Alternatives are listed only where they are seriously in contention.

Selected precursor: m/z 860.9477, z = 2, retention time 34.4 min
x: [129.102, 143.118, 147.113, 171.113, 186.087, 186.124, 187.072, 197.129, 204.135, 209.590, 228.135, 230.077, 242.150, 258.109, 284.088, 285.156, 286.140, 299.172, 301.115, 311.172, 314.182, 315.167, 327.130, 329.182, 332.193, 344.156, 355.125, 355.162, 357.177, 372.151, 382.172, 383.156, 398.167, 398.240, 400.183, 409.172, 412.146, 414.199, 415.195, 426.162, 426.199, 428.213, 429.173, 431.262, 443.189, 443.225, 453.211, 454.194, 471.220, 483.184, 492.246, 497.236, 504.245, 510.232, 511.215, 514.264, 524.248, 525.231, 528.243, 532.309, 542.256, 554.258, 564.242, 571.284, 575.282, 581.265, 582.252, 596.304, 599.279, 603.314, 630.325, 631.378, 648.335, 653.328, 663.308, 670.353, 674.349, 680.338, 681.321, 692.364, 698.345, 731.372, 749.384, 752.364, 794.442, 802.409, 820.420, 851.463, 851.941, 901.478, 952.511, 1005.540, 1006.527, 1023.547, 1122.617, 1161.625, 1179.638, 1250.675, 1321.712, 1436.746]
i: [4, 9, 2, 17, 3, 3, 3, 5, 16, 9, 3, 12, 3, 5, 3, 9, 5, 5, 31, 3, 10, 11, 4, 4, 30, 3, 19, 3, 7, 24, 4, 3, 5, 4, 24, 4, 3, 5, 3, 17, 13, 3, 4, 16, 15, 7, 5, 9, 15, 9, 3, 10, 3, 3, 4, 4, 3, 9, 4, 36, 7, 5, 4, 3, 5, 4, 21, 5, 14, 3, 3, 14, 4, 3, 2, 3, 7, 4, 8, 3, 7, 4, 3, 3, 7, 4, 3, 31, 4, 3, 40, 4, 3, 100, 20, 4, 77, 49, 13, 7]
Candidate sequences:
1) VANDAAGVATGYVTVQGK [99%]
Monoisotopic mass: 1719.8792 Da; Mass error: +1.0 ppm; Share of listed intensity explained: 78%; From protein: Flagellin (fliC, Q0JYN2); Protein positions: 288-305; Precursor neutral mass: 1719.881 Da
Fragment annotation: 129.102 = y(1)-H2O; 143.118 = a(2); 147.113 = y(1); 171.113 = b(2); 186.087 = internal AN; 186.124 = y(2)-H2O; 187.072 = internal DA; 204.135 = y(2); 228.135 = internal VQ; 230.077 = internal ND; 258.109 = internal DAA; 285.156 = b(3); 299.172 = internal AAGV; 301.115 = internal AND; 311.172 = internal TVQ-H2O; 314.182 = y(3)-H2O; 315.167 = y(3)-NH3; 329.182 = internal TVQ; 332.193 = y(3); 372.151 = internal ANDA; 382.172 = b(4)-H2O; 383.156 = b(4)-NH3; 400.183 = b(4); 431.262 = y(4); 443.225 = a(5); 453.211 = b(5)-H2O; 454.194 = b(5)-NH3; 471.220 = b(5); 514.264 = a(6); 524.248 = b(6)-H2O; 525.231 = b(6)-NH3; 532.309 = y(5); 542.256 = b(6); 571.284 = a(7); 581.265 = b(7)-H2O; 582.252 = b(7)-NH3; 599.279 = b(7); 631.378 = y(6); 670.353 = a(8); 680.338 = b(8)-H2O; 681.321 = b(8)-NH3; 698.345 = b(8); 752.364 = b(9)-NH3; 794.442 = y(7); 802.409 = y(17)-H2O++; 851.463 = y(8); 851.941 = parent-H2O++; 952.511 = y(9); 1005.540 = y(10)-H2O; 1006.527 = y(10)-NH3; 1023.547 = y(10); 1122.617 = y(11); 1161.625 = y(12)-H2O; 1179.638 = y(12); 1250.675 = y(13); 1321.712 = y(14); 1436.746 = y(15)

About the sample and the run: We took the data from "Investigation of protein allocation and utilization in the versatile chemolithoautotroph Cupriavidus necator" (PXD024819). This sample is of Cupriavidus necator H16 origin. Sample details: strain: H16 (DSM 428); genome: GCA_000009285.2; material: whole cells; setting: chemostat steady state; medium: minimal medium, ammonium limitation (fructose carbon source); dilution rate: 0.25 per hour. Digestion: trypsin. Mass spectrometer: Q Exactive HF. Fragmentation method: HCD.